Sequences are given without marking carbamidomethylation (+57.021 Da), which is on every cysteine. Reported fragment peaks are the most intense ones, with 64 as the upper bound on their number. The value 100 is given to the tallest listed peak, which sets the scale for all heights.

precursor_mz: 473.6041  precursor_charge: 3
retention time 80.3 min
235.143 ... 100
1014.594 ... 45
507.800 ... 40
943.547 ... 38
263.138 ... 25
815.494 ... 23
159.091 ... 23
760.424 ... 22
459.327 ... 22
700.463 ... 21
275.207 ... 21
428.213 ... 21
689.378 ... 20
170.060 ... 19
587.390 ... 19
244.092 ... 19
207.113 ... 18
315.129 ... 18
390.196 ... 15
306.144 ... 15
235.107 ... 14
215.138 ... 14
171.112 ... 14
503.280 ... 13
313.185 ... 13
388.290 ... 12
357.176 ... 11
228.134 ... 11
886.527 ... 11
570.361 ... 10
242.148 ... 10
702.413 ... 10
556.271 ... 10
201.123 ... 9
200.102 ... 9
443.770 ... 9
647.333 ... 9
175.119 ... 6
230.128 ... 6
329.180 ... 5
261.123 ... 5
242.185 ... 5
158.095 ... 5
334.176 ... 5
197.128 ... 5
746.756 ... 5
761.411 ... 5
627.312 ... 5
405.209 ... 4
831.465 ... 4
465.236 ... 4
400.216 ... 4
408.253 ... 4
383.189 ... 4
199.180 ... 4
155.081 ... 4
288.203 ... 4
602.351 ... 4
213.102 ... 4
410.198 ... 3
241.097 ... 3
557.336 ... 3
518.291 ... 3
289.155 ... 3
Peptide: AAYVAGADLQALKK
Estimated confidence: very high
Alternatives: n/a
Molecular formula: C64H107N17O19 | Calculated monoisotopic mass: 1417.7929 Da | Error: -1.7 ppm | Residues whose order the peaks leave open: A1-Y3
Marked peaks: 200.102: int(AGA), 228.134: int(VAG), 244.092: int(GAD), 275.207: y2, 306.144: b3, 313.185: int(LQA), 315.129: int(AGAD), 334.176: int(AYV), 357.176: int(DLQ), 388.290: y3, 405.209: b4, 408.253: y7²⁺, 428.213: int(ADLQ), 443.770: y8²⁺, 459.327: y4, 507.800: y10²⁺, 557.336: y11²⁺, 570.361: y5-NH3, 587.390: y5, 700.463: y6, 815.494: y7, 886.527: y8, 943.547: y9, 1014.594: y10

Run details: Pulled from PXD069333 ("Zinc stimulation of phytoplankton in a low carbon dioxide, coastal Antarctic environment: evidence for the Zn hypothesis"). Conditions of this sample: organism: marine phytoplankton community (marine metagenome); material: seawater particulate biomass on GFF filter; setting: coastal Antarctic surface ocean, shipboard incubation. The proteins were cleaved with trypsin. Acquisition was done on Orbitrap Fusion.